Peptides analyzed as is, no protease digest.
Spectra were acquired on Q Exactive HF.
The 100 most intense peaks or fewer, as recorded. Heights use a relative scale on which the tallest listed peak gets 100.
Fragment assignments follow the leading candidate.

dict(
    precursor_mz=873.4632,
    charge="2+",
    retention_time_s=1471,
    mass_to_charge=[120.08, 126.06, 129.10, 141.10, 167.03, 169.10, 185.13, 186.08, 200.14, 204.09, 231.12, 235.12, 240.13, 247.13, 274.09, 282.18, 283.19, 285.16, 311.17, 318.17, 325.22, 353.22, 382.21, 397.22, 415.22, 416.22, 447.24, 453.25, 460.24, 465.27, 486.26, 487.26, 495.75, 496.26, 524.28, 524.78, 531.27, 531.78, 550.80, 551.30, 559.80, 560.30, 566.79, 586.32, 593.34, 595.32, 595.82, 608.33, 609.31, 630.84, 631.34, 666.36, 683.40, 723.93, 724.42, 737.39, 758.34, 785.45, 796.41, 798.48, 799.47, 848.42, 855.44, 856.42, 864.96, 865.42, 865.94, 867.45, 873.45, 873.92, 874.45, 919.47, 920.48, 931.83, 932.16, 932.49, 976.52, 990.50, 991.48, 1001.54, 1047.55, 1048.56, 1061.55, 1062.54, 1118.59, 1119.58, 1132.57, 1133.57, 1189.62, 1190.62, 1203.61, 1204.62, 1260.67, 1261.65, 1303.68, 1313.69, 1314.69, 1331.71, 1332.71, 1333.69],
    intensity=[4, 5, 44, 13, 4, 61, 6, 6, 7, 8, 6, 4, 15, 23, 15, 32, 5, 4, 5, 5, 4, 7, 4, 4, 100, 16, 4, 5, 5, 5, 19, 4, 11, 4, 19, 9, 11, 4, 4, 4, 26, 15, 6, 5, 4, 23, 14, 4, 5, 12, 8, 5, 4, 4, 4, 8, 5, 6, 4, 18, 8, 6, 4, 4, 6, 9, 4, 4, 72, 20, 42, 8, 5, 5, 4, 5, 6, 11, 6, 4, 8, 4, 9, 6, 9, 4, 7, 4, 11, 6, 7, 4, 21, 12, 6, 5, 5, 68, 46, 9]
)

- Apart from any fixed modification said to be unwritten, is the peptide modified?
  None to report.

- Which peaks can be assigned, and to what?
  247.13 y2 +LD | 318.17 y3 +A | 415.22 y4 +P | 486.26 y5 +A | 593.34 b6 | 737.39 b8 +GS | 453.25 b10^2+ +PA | 976.52 b11 +A | 1047.55 b12 +A | 524.28 b12^2+ | 1118.59 b13 +A | 559.80 b13^2+ | 1189.62 b14 +A | 595.32 b14^2+ | 1260.67 b15 +A | 630.84 b15^2+ | 1331.71 b16 +A | 666.36 b16^2+ | 550.80 b13-18^2+ | 586.32 b14-18^2+ | 1313.69 b16-18 | 1314.69 b16-17 | 864.96 parent-17^2+ | 873.45 parent^2+ | 141.10 internal-PA-28 | 169.10 internal-PA | 185.13 internal-AL | 240.13 internal-PAA | 282.18 internal-PAL | 285.16 internal-AAAA | 311.17 internal-PAAA | 353.22 internal-APAL | 382.21 internal-PAAAA | 283.19 internal-PAL isotope | 416.22 y4 isotope | 487.26 y5 isotope | 524.78 b12^2+ isotope | 551.30 b13-18^2+ isotope | 560.30 b13^2+ isotope | 595.82 b14^2+ isotope | 631.34 b15^2+ isotope | 1048.56 b12 isotope | 1119.58 b13 isotope | 1190.62 b14 isotope | 1261.65 b15 isotope | 1332.71 b16 isotope

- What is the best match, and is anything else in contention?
  KPPAAQGSPAAAAAAAPALD - 0.99

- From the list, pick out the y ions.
  y2, y3, y4 and y5.

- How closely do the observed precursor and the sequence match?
  Theoretical m/z 873.4627; mass error +0.6 ppm.